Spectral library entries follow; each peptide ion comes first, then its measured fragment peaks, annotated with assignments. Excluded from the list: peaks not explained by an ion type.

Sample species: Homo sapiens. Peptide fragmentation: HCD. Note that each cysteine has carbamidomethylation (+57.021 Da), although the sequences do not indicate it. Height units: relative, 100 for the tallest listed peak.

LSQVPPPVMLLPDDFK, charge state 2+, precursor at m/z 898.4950
(101.072, 74) [imm Q] (120.082, 8) [imm F] (129.103, 5) [y1-H2O] (147.114, 8) [y1] (167.119, 5) [internal-PP-CO] (169.135, 7) [internal-VP-CO] (183.114, 10) [b2-H2O] (183.150, 3) [internal-LP-CO]
(195.114, 6) [internal-PP] (197.130, 7) [internal-VP] (200.141, 12) [internal-QV-CO] (201.124, 8) [b2] (211.145, 3) [internal-LP] (216.099, 10) [internal-SQ] (228.136, 8) [internal-QV] (294.183, 19) [y2]
(311.173, 43) [b3-H2O] (315.168, 8) [internal-SQV] (328.115, 3) [internal-PDD] (329.184, 46) [b3] (391.237, 8) [internal-VPPP] (400.259, 15) [a4] (409.210, 3) [y3] (428.253, 17) [b4]
(522.278, 8) [internal-PPPVM] (538.307, 5) [internal-PPVML] (587.814, 7) [y10^2] (621.293, 24) [y5] (635.362, 9) [internal-PPPVML] (636.343, 43) [y11^2] (651.395, 5) [internal-PPVMLL] (684.869, 67) [y12^2]
(734.374, 10) [y6] (847.463, 7) [y7] (978.503, 12) [y8] (1174.629, 16) [y10] (1271.684, 19) [y11] (1350.710, 3) [y12-H2O] (1368.731, 100) [y12] (1467.790, 4) [y13]
How sure: firm

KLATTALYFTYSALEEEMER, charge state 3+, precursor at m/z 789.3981
(120.082, 32) [imm F] (136.077, 87) [imm Y] (175.121, 21) [y1] (185.130, 4) [internal-LA] (215.141, 3) [internal-LE-CO] (221.132, 3) [internal-FT-CO] (231.116, 4) [internal-FT-H2O] (237.125, 9) [internal-TY-CO]
(243.136, 4) [internal-LE] (249.125, 4) [internal-FT] (259.095, 3) [internal-EE] (265.120, 4) [internal-TY] (286.180, 3) [internal-LAT] (304.164, 14) [y2] (401.208, 3) [internal-SALE] (431.758, 3) [b8^2]
(435.206, 21) [y3] (546.813, 13) [b10-H2O^2] (555.818, 11) [b10^2] (564.252, 32) [y4] (586.361, 9) [b6] (671.866, 4) [b12-H2O^2] (675.284, 3) [y5-H2O] (693.295, 77) [y5]
(699.448, 35) [b7] (804.327, 15) [y6-H2O] (822.336, 100) [y6] (862.509, 49) [b8] (935.422, 83) [y7] (988.458, 3) [y8-H2O] (1006.460, 46) [y8] (1009.590, 24) [b9]
(1075.474, 9) [y9-H2O] (1092.624, 22) [b10-H2O] (1110.620, 23) [b10] (1238.555, 4) [y10-H2O] (1273.695, 4) [b11] (1357.615, 15) [y11]
How sure: firm

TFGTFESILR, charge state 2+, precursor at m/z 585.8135
(84.045, 7) [imm E-H2O] (86.097, 66) [imm L/I] (102.055, 4) [imm E] (120.081, 27) [imm F] (175.119, 8) [y1] (183.113, 9) [internal-SI-H2O] (201.123, 9) [internal-SI] (221.128, 100) [a2]
(249.123, 19) [b2] (288.134, 5) [b3-H2O] (306.144, 6) [b3] (452.748, 4) [y8-H2O^2] (488.319, 10) [y4] (526.285, 3) [y9-H2O^2] (617.363, 11) [y5] (764.431, 17) [y6]
(865.479, 9) [y7] (904.489, 7) [y8-H2O] (922.499, 57) [y8]
How sure: firm

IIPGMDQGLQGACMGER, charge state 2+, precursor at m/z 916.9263
(155.081, 10) [internal-PG] (175.119, 5) [y1] (186.087, 2) [internal-QG] (199.180, 14) [a2] (227.175, 6) [b2] (286.122, 5) [internal-PGM] (361.183, 5) [y3] (401.149, 23) [internal-PGMD]
(492.224, 3) [y4] (529.207, 5) [internal-PGMDQ] (586.228, 1) [internal-PGMDQG] (652.255, 6) [y5] (723.292, 4) [y6] (780.312, 21) [y7] (794.834, 5) [y15-H2O^2] (795.335, 8) [y15-NH3^2]
(803.842, 100) [y15^2] (860.386, 2) [y16^2] (891.335, 3) [y8-NH3] (908.369, 17) [y8] (1021.451, 6) [y9] (1078.478, 18) [y10] (1206.533, 14) [y11] (1321.559, 9) [y12]
(1452.610, 2) [y13] (1509.618, 5) [y14] (1606.677, 14) [y15]
How sure: firm

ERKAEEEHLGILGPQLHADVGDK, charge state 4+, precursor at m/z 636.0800
(110.072, 50) [imm H] (129.102, 53) [y1-H2O] (130.086, 15) [y1-NH3] (143.118, 8) [internal-LG-CO] (147.113, 26) [y1] (171.113, 7) [internal-LG] (226.118, 9) [internal-PQ] (262.139, 6) [y2]
(283.140, 6) [internal-GPQ] (284.197, 9) [internal-LGI] (319.161, 9) [y3] (362.666, 41) [y7-NH3^2] (371.180, 18) [y7^2] (418.229, 27) [y4] (419.207, 11) [y8-NH3^2] (533.252, 7) [y5]
(540.277, 21) [y10^2] (564.795, 84) [y21^4] (565.046, 100) [y21^4 13C] (568.788, 48) [y11^2] (587.267, 11) [y6-NH3] (604.290, 22) [y6] (625.330, 42) [y12^2] (681.873, 9) [y13^2]
(686.351, 11) [y19^3] (701.870, 13) [y14-NH3^2] (710.027, 29) [y20^3] (724.325, 36) [y7-NH3] (741.352, 26) [y7] (752.725, 6) [y21^3] (753.058, 8) [y21^3 13C] (766.925, 10) [y15^2]
(854.437, 13) [y8] (1079.549, 8) [y10] (1136.569, 12) [y11]
How sure: firm